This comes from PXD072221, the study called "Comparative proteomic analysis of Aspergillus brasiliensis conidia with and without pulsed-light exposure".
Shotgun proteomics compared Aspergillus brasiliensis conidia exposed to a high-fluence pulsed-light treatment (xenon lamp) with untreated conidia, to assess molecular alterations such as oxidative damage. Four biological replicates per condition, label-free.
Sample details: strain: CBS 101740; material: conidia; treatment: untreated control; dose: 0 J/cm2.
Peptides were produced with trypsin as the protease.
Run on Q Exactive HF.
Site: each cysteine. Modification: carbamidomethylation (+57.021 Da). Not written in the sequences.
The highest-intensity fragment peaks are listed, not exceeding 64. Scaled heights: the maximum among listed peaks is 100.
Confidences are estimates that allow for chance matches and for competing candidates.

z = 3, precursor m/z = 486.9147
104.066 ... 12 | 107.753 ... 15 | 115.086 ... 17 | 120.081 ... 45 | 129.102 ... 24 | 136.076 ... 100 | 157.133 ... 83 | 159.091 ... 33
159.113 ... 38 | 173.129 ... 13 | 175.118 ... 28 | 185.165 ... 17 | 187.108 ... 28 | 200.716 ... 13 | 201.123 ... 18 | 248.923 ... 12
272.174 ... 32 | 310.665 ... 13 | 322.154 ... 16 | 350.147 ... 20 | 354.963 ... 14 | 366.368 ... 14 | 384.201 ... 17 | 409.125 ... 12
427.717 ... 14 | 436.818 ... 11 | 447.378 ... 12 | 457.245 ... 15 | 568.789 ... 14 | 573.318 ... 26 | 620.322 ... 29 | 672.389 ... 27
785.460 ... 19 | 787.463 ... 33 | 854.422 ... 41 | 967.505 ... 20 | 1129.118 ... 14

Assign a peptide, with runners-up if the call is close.
AAYWISFGPHGPR, confident

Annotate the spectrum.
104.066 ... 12 unassigned | 107.753 ... 15 unassigned | 115.086 ... 17 a2 | 120.081 ... 45 immonium F | 129.102 ... 24 unassigned | 136.076 ... 100 immonium Y | 157.133 ... 83 unassigned | 159.091 ... 33 immonium W
159.113 ... 38 unassigned | 173.129 ... 13 internal IS-CO | 175.118 ... 28 y1 | 185.165 ... 17 unassigned | 187.108 ... 28 unassigned | 200.716 ... 13 unassigned | 201.123 ... 18 internal IS | 248.923 ... 12 unassigned
272.174 ... 32 y2 | 310.665 ... 13 y6^2+ | 322.154 ... 16 internal YW-CO | 350.147 ... 20 internal YW | 354.963 ... 14 unassigned | 366.368 ... 14 unassigned | 384.201 ... 17 y7^2+ | 409.125 ... 12 unassigned
427.717 ... 14 y8^2+ | 436.818 ... 11 unassigned | 447.378 ... 12 unassigned | 457.245 ... 15 unassigned | 568.789 ... 14 y10-NH3^2+ | 573.318 ... 26 unassigned | 620.322 ... 29 y6 | 672.389 ... 27 unassigned
785.460 ... 19 unassigned | 787.463 ... 33 unassigned | 854.422 ... 41 y8 | 967.505 ... 20 y9 | 1129.118 ... 14 unassigned

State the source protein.
Cytochrome c oxidase polypeptide V (ASPBRDRAFT_36349, A0A1L9V022), residues 103 to 115.

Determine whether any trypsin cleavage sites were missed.
Zero.

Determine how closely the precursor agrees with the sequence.
Theoretical m/z = 486.9141, thus error = +1.3 ppm.

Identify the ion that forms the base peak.
The signal at m/z 136.076 is annotated immonium Y: the immonium ion of tyrosine.